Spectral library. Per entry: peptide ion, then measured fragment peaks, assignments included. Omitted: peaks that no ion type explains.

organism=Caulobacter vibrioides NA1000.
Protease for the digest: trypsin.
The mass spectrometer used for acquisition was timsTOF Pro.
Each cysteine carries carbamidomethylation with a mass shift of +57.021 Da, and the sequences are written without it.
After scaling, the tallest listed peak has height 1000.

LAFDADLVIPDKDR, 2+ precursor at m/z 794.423
(263.101 44) = FD internal
(328.189 12) = DLV internal
(334.139 79) = AFD internal
(399.223 21) = ADLV internal
(401.218 55) = y3-NH3
(405.180 52) = AFDA internal
(415.185 50) = DADL internal
(418.242 109) = y3
(441.273 26) = DLVI internal
(447.224 76) = b4
(449.166 88) = FDAD internal
(490.263 19) = a5
(516.241 25) = y4-NH3
(518.261 38) = b5
(605.295 79) = a6
(613.289 89) = y5-NH3
(615.272 40) = b6-H2O
(628.829 18) = y11²⁺
(630.321 955) = y5
(633.287 281) = b6
(693.357 38) = y12-H2O²⁺
(718.376 69) = a7
(728.360 48) = b7-H2O
(743.405 494) = y6
(746.373 173) = b7
(817.448 17) = a8
(827.432 36) = b8-H2O
(842.475 343) = y7
(845.443 43) = b8
(955.559 203) = y8
(958.521 27) = b9
(1070.590 145) = y9
(1141.617 162) = y10
(1256.654 70) = y11
(1403.717 149) = y12
(1474.756 113) = y13
(1587.841 1000) = precursor
Estimated confidence: 0.99

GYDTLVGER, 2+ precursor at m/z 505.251
(221.094 36) = b2
(330.166 45) = DTL internal
(336.120 30) = b3
(344.152 38) = y3-NH3
(361.181 370) = y3
(386.201 31) = y7-H2O²⁺
(419.157 28) = b4-H2O
(437.162 30) = b4
(442.236 34) = y4-H2O
(443.219 45) = y4-NH3
(460.252 538) = y4
(573.333 396) = y5
(656.377 49) = y6-H2O
(657.359 50) = y6-NH3
(674.381 609) = y6
(771.407 162) = y7-H2O
(772.387 191) = y7-NH3
(789.413 1000) = y7
Estimated confidence: 0.99